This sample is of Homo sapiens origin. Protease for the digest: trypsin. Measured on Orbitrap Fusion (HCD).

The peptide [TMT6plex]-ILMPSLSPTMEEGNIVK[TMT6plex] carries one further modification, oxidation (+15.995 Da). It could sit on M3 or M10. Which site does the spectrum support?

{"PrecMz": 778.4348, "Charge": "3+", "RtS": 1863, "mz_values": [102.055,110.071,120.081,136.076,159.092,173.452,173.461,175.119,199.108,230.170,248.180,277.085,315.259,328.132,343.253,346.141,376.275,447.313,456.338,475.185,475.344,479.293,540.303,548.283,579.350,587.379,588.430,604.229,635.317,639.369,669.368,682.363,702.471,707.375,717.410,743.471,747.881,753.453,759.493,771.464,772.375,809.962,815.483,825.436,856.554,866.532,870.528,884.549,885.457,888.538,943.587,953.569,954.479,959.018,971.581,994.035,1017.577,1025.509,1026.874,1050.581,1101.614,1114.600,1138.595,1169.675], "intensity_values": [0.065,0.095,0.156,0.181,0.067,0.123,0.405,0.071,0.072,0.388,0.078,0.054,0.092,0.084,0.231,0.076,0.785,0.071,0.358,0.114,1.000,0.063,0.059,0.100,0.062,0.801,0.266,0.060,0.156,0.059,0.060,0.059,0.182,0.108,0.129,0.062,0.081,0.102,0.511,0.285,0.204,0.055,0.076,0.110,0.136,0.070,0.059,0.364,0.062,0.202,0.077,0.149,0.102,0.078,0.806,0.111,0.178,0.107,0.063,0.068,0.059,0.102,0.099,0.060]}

Fits M10, not M3: b3 at 587.379, b6 at 884.549 and b7 at 971.581. The modification is placed on M10, which gives [TMT6plex]-ILMPSLSPTM[Oxidation]EEGNIVK[TMT6plex].

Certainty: 99%
Peak annotations: 475.344 [y2], 971.581 [b7], 587.379 [b3], 376.275 [y1], 759.493 [y5], 230.170 [whole tag], 884.549 [b6], 456.338 [b2], 771.464 [b5], 588.430 [y3], 343.253 [b1], 888.538 [y6], 702.471 [y4], 1017.577 [y7], 953.569 [b7-H2O], 856.554 [a6], 475.185 [internal PTM[Oxidation]E], 825.436 [y13++], 753.453 [b5-H2O], 315.259 [a1], 328.132 [internal PTM[Oxidation]-H2O], 943.587 [a7], 346.141 [internal PTM[Oxidation]], 199.108 [internal PT], 866.532 [b6-H2O], 102.055 [E immonium], 743.471 [a5], 604.229 [internal PTM[Oxidation]EE], 1169.675 [b9], 870.528 [y6-H2O], 277.085 [internal M[Oxidation]E]